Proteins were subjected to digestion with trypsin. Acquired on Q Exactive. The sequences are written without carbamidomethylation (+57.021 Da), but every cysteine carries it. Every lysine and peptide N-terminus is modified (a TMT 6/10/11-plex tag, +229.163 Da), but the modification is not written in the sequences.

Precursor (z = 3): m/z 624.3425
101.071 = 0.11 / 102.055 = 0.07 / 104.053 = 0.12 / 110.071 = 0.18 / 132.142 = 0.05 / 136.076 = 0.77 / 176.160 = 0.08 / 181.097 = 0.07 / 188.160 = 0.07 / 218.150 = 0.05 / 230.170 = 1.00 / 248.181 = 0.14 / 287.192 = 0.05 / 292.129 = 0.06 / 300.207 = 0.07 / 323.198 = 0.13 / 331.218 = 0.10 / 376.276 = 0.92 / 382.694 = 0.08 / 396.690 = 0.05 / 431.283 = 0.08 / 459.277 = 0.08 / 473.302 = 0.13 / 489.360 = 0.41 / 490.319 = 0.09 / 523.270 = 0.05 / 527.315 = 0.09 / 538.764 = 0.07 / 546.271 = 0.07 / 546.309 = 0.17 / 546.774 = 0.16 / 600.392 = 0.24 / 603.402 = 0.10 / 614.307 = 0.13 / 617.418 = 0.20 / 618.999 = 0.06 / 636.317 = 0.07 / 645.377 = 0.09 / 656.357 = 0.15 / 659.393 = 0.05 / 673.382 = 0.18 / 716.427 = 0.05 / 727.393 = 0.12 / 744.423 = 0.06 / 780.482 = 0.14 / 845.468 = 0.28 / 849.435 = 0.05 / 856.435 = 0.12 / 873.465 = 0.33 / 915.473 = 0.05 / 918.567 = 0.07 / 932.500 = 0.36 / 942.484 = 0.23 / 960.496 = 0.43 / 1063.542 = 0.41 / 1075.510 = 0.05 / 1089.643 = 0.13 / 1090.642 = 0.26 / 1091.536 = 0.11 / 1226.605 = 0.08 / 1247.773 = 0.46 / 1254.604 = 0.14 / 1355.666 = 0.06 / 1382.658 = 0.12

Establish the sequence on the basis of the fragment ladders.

Since the precursor at m/z 624.3425 has charge 3+, its neutral mass is 1870.006 Da.

The y series goes from the C-terminus, and its starting value is water plus a proton (19.018):
y1 376.276: +357.258 = K(+229.16)
y2 489.360: +113.084 = L/I
y3 617.418: +128.058 = Q
y4 780.482: +163.064 = Y
Difference between MH+ and the last y ion: 1090.53 = an open gap

For the b series, read from the N-terminus and start from a proton (1.007):
b2 473.302: +472.295 = possibly R + S, after taking off the terminal +229.16
b4 673.382: +200.080 = possibly A + E
b5 744.423: +71.041 = A
b6 873.465: +129.042 = E
b7 960.496: +87.031 = S
b8 1091.536: +131.040 = M
b9 1254.604: +163.068 = Y
b10 1382.658: +128.054 = Q
What is left from the last b ion to MH+ less water: 470.34 = possibly K(+229.16) + L/I

From these steps alone: [472.295 Da][200.080 Da]AESMYQLK. L is written for L/I.

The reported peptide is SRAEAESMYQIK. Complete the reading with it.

[TMT6plex]-SR accounts for the 472.295 gap (calc. 472.296).
AE accounts for the 200.080 gap (calc. 200.080).
The whole peptide comes to 1870.002 Da, against 1870.006 measured.

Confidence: confident
Fragment ions:
  376.276 y1
  489.360 y2
  617.418 y3
  780.482 y4
  473.302 b2
  673.382 b4
  744.423 b5
  873.465 b6
  960.496 b7
  1091.536 b8
  546.271 b8^2
  1254.604 b9
  1382.658 b10
  600.392 y3-NH3
  527.315 b3-NH3
  656.357 b4-NH3
  727.393 b5-NH3
  856.435 b6-NH3
  942.484 b7-H2O
  716.427 a5
  845.468 a6
  932.500 a7
  1063.542 a8
  1226.605 a9
  292.129 internal-YQ
  101.071 imm(Q)
  102.055 imm(E)
  104.053 imm(M)
  136.076 imm(Y)
  230.170 whole tag